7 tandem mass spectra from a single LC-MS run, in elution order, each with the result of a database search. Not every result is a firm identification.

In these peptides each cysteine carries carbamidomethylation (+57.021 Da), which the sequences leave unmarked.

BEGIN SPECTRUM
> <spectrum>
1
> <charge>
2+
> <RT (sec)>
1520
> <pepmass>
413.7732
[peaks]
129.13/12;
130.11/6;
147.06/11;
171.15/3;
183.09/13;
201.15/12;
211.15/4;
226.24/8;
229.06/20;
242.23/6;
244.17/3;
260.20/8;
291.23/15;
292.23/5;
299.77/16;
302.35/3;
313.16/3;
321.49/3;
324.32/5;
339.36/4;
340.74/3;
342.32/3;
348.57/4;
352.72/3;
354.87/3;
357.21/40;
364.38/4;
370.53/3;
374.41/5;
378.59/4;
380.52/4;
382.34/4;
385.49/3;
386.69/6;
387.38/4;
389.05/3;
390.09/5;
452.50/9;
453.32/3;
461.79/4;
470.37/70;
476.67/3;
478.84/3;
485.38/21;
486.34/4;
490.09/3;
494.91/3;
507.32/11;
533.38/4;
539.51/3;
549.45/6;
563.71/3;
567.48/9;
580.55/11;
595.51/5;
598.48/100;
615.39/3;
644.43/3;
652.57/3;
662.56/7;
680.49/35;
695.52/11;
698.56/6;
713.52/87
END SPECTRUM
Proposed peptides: unknown
Neutral mass: 825.532 Da

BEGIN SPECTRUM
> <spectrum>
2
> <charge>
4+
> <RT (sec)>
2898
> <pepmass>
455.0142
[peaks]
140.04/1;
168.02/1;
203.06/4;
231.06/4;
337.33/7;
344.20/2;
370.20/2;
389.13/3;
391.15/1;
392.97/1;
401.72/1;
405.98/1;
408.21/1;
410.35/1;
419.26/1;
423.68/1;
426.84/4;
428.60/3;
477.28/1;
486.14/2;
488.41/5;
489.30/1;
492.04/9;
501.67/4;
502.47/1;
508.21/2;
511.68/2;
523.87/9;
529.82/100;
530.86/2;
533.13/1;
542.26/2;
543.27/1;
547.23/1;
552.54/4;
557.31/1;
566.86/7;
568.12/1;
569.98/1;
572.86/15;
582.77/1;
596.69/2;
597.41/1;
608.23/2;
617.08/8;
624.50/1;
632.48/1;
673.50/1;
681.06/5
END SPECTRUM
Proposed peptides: {"TELLKETISEGKVTLR": "99%"}
Modifications: none | Matched intensity: 75% | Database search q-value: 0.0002 | Taxon: Mus musculus | Neutral mass: 1816.028 Da
Identified fragments: 529.82 = y14+++ | 572.86 = b10++ or y15+++ | 492.04 = y13+++ | 523.87 = y14-H2O+++ | 617.08 = y11++ | 337.33 = y6++ | 681.06 = y12++ | 488.41 = y4 | 231.06 = b2 | 552.54 = y10++ | 501.67 = y9++ | 203.06 = a2 | 389.13 = y3 | 489.30 = y4 13C

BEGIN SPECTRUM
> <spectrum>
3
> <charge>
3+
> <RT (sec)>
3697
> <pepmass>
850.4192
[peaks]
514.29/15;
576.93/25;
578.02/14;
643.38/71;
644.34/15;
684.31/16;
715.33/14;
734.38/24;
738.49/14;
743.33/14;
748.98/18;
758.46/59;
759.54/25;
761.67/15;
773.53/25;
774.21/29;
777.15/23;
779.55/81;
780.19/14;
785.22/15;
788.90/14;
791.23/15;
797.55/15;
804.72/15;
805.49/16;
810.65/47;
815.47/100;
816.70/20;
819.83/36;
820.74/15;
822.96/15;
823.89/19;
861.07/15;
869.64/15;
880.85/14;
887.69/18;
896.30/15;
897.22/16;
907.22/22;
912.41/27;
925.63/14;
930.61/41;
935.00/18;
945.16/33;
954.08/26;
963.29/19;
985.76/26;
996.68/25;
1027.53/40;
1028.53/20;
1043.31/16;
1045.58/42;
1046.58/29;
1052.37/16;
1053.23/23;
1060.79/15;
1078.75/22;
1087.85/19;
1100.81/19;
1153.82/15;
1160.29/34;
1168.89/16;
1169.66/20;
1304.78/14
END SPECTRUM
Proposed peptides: {"LVDVICEKMSESLDTADPAVTGAK": "90%"}
Modifications: only the fixed ones | Matched intensity: 29% | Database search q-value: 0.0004 | Neutral mass: 2548.236 Da
Identified fragments: 643.38 = y7 | 758.46 = y8 | 810.65 = b14++ | 1045.58 = y11 | 930.61 = y10 | 945.16 = b17-H2O++ | 1046.58 = y11 13C | 954.08 = b17++ | 759.54 = y8 13C | 1087.85 = b20++ | 861.07 = b15++ or y17++ | 644.34 = y7 13C | 1304.78 = b11 | 925.63 = y18++

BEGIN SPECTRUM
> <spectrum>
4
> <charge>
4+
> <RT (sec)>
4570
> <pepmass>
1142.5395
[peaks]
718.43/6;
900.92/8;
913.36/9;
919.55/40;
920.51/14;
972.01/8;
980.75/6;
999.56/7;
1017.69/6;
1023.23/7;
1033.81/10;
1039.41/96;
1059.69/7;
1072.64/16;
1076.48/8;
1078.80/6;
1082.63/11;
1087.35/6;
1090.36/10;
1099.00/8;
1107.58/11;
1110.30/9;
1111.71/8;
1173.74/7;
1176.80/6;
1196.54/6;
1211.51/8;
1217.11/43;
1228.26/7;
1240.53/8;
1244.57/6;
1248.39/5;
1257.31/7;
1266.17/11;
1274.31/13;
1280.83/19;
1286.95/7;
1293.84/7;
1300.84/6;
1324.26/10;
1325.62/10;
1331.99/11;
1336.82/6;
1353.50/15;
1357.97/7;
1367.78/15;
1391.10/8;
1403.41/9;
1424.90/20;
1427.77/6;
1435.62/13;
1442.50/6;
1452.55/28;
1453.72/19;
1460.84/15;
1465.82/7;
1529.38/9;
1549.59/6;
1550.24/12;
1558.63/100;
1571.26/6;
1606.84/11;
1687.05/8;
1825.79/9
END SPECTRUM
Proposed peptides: {"LLNQEEGEYYNVPVADADNCSLLQKFEACNYPLELYER": "90%"}
Modifications: only the fixed ones | Matched intensity: 59% | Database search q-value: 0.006 | Taxon: Mus musculus | Neutral mass: 4566.129 Da
Identified fragments: 1558.63 = y26++ | 1039.41 = y26+++ | 1217.11 = y19++ | 919.55 = y7 | 1452.55 = b12 | 1424.90 = y23++ | 1453.72 = b12 13C | 1353.50 = b11 | 920.51 = y7 13C | 1435.62 = b12-NH3 | 1274.31 = y20++ | 1331.99 = y21++ | 1082.63 = y8 | 1325.62 = a11 | 1324.26 = y33+++ | 913.36 = b8 | 1110.30 = y28+++ | 1076.48 = b9 | 1211.51 = a10 | 1427.77 = y11 | 1196.54 = y9 | 980.75 = y15++ | 1248.39 = b22++

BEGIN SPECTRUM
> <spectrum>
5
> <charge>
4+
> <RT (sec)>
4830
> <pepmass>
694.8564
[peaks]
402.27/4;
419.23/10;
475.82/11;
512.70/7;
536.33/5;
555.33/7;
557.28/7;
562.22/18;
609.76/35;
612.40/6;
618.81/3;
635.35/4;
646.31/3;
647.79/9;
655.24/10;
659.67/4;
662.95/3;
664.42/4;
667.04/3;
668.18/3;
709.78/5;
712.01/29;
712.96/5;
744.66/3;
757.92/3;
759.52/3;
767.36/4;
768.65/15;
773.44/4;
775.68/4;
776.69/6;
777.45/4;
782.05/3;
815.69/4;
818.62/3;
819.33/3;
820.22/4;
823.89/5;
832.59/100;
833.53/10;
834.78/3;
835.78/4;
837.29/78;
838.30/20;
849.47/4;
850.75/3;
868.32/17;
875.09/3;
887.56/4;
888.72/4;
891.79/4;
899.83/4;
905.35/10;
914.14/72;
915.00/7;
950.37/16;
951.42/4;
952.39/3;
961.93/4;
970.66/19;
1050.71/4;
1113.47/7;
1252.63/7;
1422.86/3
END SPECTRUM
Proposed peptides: {"LPEPVKLQMCLLLQYLCDCQVR": "99%"}
Modifications: only the fixed ones | Matched intensity: 66% | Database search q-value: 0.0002 | Neutral mass: 2775.396 Da
Identified fragments: 832.59 = b14++ | 837.29 = y6 | 914.14 = b15++ | 712.01 = b12++ | 838.30 = y6 13C | 970.66 = b16++ | 562.22 = y4 | 950.37 = y7 | 768.65 = b13++ | 475.82 = y7++ | 655.24 = b11++ | 419.23 = b4-H2O or y6++ | 557.28 = y8++ | 1113.47 = y8 | 536.33 = b5 | 664.42 = b6 | 402.27 = y3 | 1050.71 = b17++ | 820.22 = y6-NH3 | 887.56 = b8-H2O | 951.42 = y7 13C | 1422.86 = b12 | 819.33 = y6-H2O

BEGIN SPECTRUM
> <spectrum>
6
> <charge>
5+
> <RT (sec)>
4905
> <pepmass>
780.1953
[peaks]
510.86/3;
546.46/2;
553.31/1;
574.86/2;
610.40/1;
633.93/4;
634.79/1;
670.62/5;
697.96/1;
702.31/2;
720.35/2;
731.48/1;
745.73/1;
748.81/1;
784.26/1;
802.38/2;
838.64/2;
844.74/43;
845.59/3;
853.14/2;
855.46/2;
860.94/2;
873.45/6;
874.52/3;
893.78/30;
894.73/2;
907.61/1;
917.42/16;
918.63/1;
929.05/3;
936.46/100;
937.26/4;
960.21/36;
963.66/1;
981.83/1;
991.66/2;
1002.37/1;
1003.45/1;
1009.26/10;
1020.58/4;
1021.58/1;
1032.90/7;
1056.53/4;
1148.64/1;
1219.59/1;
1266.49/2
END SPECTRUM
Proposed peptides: {"SALGECLAAFAGAFPIAFLETHLDKHNVYSIYNTR": "90%"}
Modifications: only the fixed ones | Matched intensity: 81% | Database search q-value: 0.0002 | Neutral mass: 3895.940 Da
Identified fragments: 936.46 = y24+++ | 844.74 = y21+++ | 960.21 = y25+++ | 893.78 = y22+++ | 917.42 = y23+++ | 1009.26 = y26+++ | 873.45 = b9 | 633.93 = y10++ | 1056.53 = y28+++ | 1020.58 = b10 | 874.52 = b9 13C | 802.38 = b8 | 855.46 = b9-H2O | 1021.58 = b10 13C

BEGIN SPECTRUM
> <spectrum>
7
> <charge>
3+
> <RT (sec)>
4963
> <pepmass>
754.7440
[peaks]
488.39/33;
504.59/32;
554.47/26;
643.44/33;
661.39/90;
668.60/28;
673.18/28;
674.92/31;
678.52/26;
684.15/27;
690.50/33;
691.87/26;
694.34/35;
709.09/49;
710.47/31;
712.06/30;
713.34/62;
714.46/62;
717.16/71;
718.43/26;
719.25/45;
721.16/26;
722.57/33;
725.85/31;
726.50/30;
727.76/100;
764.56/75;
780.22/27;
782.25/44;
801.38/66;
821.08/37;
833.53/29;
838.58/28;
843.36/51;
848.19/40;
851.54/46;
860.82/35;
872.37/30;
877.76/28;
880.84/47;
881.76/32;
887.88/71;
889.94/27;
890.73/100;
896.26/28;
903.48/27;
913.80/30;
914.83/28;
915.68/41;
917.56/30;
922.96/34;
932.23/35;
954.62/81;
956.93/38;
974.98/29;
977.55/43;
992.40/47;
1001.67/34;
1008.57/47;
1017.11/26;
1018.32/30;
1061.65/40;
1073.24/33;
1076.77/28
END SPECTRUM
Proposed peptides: {"MFAPTLPSDLLVNVYINLNK": "90%"}
Modifications: none | Matched intensity: 16% | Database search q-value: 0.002 | Neutral mass: 2261.210 Da
Identified fragments: 661.39 = b6 | 764.56 = y6 | 801.38 = y14++ | 977.55 = y8 | 956.93 = y17++ | 1001.67 = b18++ | 488.39 = y4 | 1076.77 = y9

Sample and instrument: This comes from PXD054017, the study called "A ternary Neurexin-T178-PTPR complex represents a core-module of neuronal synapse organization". The study's record names Mus musculus and Rattus norvegicus. Conditions of this sample: material: brain membrane fraction; treatment: affinity purification with anti-GBRG2; method: Orbitrap Elite, CID top10. The digestion used trypsin. Fragments were measured at unit resolution, so match them within 0.5 m/z.